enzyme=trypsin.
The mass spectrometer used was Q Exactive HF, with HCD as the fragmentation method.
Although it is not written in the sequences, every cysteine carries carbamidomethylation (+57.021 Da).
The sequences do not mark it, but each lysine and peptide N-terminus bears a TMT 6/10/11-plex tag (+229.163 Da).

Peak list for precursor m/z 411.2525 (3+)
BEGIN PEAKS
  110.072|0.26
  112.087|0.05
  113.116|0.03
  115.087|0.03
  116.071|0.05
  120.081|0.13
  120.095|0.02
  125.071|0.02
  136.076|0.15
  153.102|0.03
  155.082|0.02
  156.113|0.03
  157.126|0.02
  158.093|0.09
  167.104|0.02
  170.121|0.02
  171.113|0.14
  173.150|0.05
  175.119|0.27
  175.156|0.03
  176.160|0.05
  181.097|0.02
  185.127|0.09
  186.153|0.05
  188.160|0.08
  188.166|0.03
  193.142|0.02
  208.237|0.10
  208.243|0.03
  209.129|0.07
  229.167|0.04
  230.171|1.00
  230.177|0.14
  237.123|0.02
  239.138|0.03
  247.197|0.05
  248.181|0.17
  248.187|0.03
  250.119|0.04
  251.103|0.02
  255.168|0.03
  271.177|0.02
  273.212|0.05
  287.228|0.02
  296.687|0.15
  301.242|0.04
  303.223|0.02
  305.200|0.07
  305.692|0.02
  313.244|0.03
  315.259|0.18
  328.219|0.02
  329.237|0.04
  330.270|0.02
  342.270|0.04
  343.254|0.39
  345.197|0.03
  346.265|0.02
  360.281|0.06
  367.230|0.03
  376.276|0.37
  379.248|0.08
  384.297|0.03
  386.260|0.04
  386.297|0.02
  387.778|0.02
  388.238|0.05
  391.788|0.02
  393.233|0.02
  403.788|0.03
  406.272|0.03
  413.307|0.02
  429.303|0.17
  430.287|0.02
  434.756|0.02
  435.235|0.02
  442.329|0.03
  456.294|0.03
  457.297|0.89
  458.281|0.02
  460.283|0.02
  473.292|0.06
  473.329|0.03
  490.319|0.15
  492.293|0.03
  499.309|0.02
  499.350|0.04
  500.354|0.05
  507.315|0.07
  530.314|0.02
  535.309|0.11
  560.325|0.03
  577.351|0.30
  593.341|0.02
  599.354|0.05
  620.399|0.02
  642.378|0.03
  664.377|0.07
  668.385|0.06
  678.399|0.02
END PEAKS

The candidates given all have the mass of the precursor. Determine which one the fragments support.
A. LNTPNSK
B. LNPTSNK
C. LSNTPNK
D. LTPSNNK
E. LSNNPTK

The answer is B. Matched b and y ions: 4 for A, 6 for B, 4 for C, 3 for D and 3 for E.

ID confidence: 0.98
Explained peaks:
ion	m/z
intact tag	230.171
a1+	315.259
b1+	343.254
y1+	376.276
a2+	429.303
b2+	457.297
y2-NH3+	473.292
y2+	490.319
y3-NH3+	560.325
y3+	577.351
y4+	678.399